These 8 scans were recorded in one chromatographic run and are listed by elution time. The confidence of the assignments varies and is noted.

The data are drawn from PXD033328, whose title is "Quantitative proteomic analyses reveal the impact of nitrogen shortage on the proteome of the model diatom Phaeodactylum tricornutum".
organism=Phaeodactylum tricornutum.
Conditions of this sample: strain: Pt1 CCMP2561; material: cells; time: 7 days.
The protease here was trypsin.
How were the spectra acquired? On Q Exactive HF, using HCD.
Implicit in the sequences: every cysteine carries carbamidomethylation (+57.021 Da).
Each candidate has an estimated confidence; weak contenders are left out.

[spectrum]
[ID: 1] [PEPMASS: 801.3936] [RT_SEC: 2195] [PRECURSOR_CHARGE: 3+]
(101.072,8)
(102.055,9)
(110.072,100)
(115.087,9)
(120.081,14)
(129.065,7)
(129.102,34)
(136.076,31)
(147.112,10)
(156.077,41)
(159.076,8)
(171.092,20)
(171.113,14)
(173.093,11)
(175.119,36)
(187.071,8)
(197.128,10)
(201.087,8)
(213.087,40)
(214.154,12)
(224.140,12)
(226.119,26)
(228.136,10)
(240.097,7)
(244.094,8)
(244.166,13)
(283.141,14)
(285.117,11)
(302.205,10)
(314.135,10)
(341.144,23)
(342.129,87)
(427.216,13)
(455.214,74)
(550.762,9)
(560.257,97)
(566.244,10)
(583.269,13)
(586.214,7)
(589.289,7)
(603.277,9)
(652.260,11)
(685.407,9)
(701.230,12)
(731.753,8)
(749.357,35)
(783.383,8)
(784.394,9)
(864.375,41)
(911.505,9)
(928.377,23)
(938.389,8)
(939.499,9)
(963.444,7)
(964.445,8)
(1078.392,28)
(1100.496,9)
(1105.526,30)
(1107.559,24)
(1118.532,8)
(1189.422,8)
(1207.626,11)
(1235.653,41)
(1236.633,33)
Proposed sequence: no reliable match

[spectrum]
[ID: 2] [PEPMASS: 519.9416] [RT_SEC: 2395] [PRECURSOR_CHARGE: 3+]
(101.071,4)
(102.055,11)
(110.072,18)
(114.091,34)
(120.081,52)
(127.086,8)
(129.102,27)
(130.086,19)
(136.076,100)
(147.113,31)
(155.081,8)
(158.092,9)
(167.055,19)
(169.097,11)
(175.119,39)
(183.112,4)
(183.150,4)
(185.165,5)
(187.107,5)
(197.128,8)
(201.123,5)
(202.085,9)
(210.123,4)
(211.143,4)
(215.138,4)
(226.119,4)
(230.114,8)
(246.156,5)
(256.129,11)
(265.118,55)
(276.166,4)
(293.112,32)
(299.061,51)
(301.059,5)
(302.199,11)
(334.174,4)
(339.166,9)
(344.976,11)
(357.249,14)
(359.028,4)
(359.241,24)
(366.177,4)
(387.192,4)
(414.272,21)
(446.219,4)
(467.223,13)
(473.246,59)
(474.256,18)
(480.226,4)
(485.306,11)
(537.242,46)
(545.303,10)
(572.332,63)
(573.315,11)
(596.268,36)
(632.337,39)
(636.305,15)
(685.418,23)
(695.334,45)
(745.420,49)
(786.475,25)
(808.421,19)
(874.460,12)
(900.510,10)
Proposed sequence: SEIHEVILVGGM(+15.99)TR isolated at M+1 (confident)
PTMs: oxidation on M12
Elemental formula: C66H113N19O22S
Fragment assignments:
mz,ion
102.055,imm E
110.072,imm H
158.092,y1-NH3
175.119,y1
276.166,y2
339.166,b6-H2O 2+
366.177,internal HEV
467.223,b4
473.246,y5-CH4SO
480.226,y4
537.242,y5
596.268,b5
636.305,y6
695.334,b6
808.421,b7

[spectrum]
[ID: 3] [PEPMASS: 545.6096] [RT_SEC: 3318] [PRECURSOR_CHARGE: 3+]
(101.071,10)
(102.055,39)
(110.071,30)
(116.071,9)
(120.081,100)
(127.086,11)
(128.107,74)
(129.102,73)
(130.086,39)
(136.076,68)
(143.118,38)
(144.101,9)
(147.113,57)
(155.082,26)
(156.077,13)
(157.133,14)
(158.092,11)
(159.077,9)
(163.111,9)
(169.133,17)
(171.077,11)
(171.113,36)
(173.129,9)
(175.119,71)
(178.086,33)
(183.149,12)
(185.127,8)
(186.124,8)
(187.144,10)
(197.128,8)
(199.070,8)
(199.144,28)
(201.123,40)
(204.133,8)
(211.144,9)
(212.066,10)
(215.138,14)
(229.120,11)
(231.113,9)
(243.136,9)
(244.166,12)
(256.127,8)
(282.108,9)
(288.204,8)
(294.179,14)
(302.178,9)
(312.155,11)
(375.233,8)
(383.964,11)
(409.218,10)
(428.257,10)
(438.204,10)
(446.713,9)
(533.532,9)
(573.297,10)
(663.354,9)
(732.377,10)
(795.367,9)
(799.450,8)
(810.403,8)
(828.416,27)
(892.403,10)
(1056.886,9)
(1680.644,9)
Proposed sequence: AVLTDLEPGTM(+15.99)DSIR isolated at M+1 (likely)
Fragment assignments:
mz,ion
102.055,imm E
143.118,a2
158.092,y1-NH3
171.113,b2
175.119,y1
288.204,y2
375.233,y3
438.204,y8-NH3 2+
446.713,y8 2+
573.297,y5-CH4SO
795.367,y7
828.416,y8-CH4SO

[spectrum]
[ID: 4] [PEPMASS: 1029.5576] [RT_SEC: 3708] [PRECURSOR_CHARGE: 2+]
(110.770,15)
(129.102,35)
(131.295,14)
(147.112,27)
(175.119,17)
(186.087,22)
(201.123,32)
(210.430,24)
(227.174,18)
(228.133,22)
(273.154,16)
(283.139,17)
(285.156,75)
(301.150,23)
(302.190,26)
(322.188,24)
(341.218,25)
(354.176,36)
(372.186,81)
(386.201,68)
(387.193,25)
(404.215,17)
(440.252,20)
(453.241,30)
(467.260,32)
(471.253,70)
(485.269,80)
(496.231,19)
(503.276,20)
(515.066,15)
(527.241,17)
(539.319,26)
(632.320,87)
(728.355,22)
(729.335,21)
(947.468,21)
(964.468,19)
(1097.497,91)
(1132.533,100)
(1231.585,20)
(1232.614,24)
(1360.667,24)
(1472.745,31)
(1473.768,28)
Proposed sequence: LSGGVAVIQVGGASEVEVQEK isolated at M+2 (probable)
PTMs: none
Elemental formula: C88H150N24O32
Fragment assignments:
mz,ion
129.102,y1-H2O
147.112,y1
186.087,internal GGA
201.123,b2
228.133,internal GVA
285.156,internal QVG
301.150,internal SGGV
341.218,internal VIQ
386.201,y3-H2O
387.193,y3-NH3
404.215,y3
467.260,b6-H2O
485.269,b6
503.276,y4
632.320,y5
728.355,y14-NH3 2+
947.468,y8
1132.533,y11
1472.745,y14

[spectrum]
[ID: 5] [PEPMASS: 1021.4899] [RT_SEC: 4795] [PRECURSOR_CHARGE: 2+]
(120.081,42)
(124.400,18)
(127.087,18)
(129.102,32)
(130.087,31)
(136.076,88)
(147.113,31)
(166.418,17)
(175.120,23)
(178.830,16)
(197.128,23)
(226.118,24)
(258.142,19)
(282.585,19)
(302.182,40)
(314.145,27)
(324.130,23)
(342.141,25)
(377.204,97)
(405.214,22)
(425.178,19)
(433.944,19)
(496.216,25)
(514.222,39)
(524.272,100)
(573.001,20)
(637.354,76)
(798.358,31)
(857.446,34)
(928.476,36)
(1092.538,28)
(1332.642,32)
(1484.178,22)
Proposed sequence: AGSGSATLSM(+15.99)AYAGYLFTEK isolated at M+1 (probable)
PTMs: oxidation on M10
Elemental formula: C90H137N21O31S
Fragment assignments:
mz,ion
120.081,imm F
129.102,y1-H2O
130.087,y1-NH3
136.076,imm Y
147.113,y1
258.142,y2-H2O
342.141,b5-H2O
377.204,y3
405.214,internal AGYL
514.222,b7-H2O
524.272,y4
637.354,y5
857.446,y7
928.476,y8
1332.642,y12-CH4SO

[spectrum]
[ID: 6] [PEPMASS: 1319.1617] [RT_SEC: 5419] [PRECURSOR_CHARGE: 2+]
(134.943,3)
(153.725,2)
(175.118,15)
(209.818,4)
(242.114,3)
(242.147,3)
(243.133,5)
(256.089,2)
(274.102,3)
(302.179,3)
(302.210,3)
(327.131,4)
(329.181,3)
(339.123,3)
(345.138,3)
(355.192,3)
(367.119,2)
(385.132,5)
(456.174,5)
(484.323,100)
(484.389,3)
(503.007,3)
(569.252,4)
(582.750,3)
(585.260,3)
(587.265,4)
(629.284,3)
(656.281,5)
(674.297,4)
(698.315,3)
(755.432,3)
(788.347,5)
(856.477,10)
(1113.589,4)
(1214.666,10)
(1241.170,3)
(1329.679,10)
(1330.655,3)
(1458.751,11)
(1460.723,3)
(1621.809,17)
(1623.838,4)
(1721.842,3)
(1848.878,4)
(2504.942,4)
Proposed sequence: LEGDTASIQVYEDTSGLTVGDPVLR isolated at M+2 (probable)
PTMs: none
Elemental formula: C113H183N29O43
Fragment assignments:
mz,ion
175.118,y1
242.147,internal IQ
243.133,b2
274.102,internal GDT
329.181,internal SIQ
345.138,internal GDTA
484.323,y4
569.252,b6-H2O
587.265,b6
656.281,b7-H2O
674.297,b7
755.432,y7
856.477,y8
1214.666,y12
1329.679,y13
1458.751,y14
1621.809,y15

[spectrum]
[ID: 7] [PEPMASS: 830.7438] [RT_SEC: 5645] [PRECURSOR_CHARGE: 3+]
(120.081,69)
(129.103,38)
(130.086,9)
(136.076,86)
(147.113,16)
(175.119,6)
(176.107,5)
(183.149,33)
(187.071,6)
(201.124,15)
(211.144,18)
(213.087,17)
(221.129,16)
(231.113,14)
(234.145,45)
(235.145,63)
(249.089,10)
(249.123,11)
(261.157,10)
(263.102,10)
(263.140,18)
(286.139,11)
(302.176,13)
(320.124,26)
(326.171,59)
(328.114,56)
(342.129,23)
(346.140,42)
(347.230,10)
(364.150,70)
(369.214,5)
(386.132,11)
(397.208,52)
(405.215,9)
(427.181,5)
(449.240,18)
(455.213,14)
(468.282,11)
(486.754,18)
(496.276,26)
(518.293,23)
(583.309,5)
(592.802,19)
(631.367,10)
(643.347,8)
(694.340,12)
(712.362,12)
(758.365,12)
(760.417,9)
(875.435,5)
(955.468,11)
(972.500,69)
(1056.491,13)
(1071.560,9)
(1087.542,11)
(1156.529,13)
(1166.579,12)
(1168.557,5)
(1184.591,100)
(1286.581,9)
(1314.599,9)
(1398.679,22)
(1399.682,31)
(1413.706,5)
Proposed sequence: VYPLDAVFDAPDDVPDEIKENK isolated at M+1 (probable)
PTMs: none
Elemental formula: C112H169N25O39
Fragment assignments:
mz,ion
120.081,imm F
129.103,y1-H2O
130.086,y1-NH3
136.076,imm Y
147.113,y1
235.145,a2
261.157,y2
263.140,b2
286.139,internal DAV
326.171,internal PLD
328.114,internal PDD
342.129,internal PDE
397.208,internal PLDA
427.181,internal PDDV
455.213,internal PDEI
486.754,y8 2+
496.276,internal PLDAV
518.293,y4
583.309,internal PDEIK
643.347,internal PLDAVF
760.417,y6
875.435,y7
955.468,y8-NH3
972.500,y8
1071.560,y9
1398.679,y12
1399.682,y12 isotope

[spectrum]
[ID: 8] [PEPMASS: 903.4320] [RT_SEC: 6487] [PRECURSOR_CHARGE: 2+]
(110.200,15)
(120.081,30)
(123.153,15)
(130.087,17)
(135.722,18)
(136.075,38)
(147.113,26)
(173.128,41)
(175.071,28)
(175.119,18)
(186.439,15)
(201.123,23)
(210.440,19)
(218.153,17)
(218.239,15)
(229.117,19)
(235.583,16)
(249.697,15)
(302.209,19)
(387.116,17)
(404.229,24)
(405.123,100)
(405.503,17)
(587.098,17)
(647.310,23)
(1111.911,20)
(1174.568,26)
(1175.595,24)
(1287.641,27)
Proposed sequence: SSDDILGEDLLDQWAK isolated at M+1 (confident)
PTMs: none
Elemental formula: C78H121N19O30
Fragment assignments:
mz,ion
130.087,y1-NH3
147.113,y1
175.071,b2
201.123,y2-NH3
218.153,y2
229.117,internal DI
387.116,b4-H2O
404.229,y3
405.123,b4
647.310,y5
1174.568,y10
1287.641,y11